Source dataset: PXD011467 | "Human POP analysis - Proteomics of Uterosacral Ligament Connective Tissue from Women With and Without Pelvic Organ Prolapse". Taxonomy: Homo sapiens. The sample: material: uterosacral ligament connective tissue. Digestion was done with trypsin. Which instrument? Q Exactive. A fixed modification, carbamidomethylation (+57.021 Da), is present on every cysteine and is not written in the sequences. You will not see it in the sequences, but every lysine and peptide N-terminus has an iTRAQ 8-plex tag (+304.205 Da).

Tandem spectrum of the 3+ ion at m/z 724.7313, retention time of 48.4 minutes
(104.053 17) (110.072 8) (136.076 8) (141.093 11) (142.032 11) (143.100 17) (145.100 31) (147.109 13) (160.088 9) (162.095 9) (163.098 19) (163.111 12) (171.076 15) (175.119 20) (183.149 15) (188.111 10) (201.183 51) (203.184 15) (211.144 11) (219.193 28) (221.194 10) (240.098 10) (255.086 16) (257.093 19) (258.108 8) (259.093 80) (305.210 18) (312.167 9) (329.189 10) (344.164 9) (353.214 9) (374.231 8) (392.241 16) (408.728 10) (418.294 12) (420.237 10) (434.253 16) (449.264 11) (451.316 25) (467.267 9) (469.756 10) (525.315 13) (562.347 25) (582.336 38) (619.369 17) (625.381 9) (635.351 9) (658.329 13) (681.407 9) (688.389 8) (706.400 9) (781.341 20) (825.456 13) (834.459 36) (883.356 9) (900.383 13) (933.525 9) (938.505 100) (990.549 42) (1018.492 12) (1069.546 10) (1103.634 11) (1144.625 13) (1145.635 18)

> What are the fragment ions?
  175.119 y(1)
  329.189 y(3)
  525.315 y(5)
  582.336 y(6)
  681.407 y(7)
  825.456 y(9)
  938.505 y(10)
  469.756 y(10)(2+)
  1069.546 y(11)
  392.241 b(1)
  449.264 b(2)
  562.347 b(3)
  619.369 b(4)
  706.400 b(5)
  834.459 b(6)
  933.525 b(7)
  990.549 b(8)
  1103.634 b(9)
  312.167 y(3)-NH3
  688.389 b(5)-H2O
  240.098 int(P[+15.9949]GS-H2O)
  258.108 int(P[+15.9949]GS)
  104.053 imm. M
  305.210 cleaved tag

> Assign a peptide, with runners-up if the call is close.
SGLGSQVGLMP[+15.9949]GSVGPVGPR, probability 0.95

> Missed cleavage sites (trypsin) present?
Zero missed sites.